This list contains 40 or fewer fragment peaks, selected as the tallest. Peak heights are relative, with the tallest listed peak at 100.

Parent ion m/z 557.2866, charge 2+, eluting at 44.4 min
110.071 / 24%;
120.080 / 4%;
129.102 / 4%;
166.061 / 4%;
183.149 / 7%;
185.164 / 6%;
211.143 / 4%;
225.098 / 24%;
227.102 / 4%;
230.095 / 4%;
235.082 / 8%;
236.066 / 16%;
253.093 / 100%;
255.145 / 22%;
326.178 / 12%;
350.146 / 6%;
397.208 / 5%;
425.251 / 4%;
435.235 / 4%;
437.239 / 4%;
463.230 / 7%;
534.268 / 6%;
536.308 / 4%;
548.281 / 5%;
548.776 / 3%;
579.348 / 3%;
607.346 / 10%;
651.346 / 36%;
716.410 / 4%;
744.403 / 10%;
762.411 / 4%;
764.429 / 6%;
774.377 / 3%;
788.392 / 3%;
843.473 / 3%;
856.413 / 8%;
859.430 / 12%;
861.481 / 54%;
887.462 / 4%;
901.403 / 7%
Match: DHPLPEVAHV, probability 99%
Mods: none | Precursor error: -2.5 ppm | Intensity explained: 83% | Bonds covered: 6 of 9 | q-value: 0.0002 | Species: Homo sapiens | Neutral mass: 1112.559 Da | Order not fixed by the main ion series: D1-H2, P5-E6, H9-V10
Marked peaks: 253.093 = b2, 861.481 = y8, 651.346 = y6, 225.098 = a2, 110.071 = H immonium, 255.145 = y2, 326.178 = y3, 859.430 = b8, 607.346 = int PLPEVA, 235.082 = b2-H2O, 463.230 = b4, 183.149 = int PL-CO, 534.268 = int PEVAH, 350.146 = b3, 764.429 = y7, 397.208 = int PEVA, 548.281 = p-H2O++, 211.143 = int PL, 536.308 = int PLPEV, 425.251 = y4, 437.239 = int PLPE, 435.235 = a4, 227.102 = int PE, 843.473 = y8-H2O, 788.392 = b7, 548.776 = p-NH3++

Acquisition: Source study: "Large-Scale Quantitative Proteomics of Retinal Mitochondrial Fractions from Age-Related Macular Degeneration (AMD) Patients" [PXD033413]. Species of origin: Homo sapiens. Sample details: material: retinal pigment epithelium, organelle-enriched fraction; clinical group: early AMD (Minnesota Grading System stage 2). Cleaved with trypsin. Instrument = Orbitrap Fusion Lumos.